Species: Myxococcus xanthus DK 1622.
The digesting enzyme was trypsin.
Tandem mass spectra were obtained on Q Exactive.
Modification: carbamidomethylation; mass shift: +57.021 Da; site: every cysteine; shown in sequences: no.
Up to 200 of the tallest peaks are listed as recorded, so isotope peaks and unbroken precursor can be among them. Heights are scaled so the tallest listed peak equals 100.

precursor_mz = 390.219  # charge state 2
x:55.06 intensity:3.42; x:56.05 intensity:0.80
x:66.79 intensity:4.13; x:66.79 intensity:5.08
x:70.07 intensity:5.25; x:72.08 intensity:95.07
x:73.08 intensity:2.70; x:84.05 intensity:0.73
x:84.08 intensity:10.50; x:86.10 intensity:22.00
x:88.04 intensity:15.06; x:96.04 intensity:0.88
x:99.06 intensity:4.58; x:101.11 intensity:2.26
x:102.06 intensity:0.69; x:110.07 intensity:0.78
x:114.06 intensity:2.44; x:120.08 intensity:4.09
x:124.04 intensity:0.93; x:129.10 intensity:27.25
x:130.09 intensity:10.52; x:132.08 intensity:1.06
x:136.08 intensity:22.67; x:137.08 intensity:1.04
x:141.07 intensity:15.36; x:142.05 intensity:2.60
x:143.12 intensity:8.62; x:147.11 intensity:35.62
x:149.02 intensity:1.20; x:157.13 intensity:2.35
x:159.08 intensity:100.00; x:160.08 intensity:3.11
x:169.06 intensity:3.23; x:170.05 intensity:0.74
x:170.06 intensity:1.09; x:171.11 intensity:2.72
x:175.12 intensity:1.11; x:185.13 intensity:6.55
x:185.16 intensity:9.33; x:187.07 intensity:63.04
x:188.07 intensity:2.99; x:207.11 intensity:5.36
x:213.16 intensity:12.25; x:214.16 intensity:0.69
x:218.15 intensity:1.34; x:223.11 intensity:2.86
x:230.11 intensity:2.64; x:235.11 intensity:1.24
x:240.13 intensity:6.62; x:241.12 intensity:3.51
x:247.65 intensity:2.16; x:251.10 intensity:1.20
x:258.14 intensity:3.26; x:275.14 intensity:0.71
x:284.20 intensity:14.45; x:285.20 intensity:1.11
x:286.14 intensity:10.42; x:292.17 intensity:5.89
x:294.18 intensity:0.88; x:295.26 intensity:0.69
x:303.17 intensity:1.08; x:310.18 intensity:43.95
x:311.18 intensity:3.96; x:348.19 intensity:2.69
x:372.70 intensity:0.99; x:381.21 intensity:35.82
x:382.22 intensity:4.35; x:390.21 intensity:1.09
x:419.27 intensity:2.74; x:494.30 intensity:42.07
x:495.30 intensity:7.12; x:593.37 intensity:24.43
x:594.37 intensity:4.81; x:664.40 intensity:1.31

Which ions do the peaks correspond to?
72.08 → Imm-V
73.08 → Imm-V 13C
84.08 → Imm-K-NH3
86.10 → Imm-L/I
88.04 → a1
101.11 → Imm-K
129.10 → y1-H2O
130.09 → y1-NH3
136.08 → Imm-Y
137.08 → Imm-Y 13C
143.12 → AV-CO internal
147.11 → y1
157.13 → LA-CO internal
159.08 → a2
160.08 → a2 13C
169.06 → b2-H2O
171.11 → AV internal
185.13 → LA internal
185.16 → VL-CO internal
187.07 → b2
188.07 → b2 13C
207.11 → AY-CO internal
213.16 → VL internal
214.16 → VL internal 13C
235.11 → AY internal
247.65 → y4²⁺
258.14 → a3
284.20 → AVL internal
285.20 → AVL internal 13C
286.14 → b3
292.17 → y2-H2O
310.18 → y2
311.18 → y2 13C
348.19 → LAY internal
381.21 → y3
382.22 → y3 13C
494.30 → y4
495.30 → y4 13C
593.37 → y5
594.37 → y5 13C
664.40 → y6

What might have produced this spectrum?
DAVLAYK [confident]

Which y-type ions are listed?
y1, y2, y3, y4, y5 and y6.

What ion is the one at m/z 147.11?
The peak at m/z 147.11 comes from y1, that is, the last residue (K), charge 1+.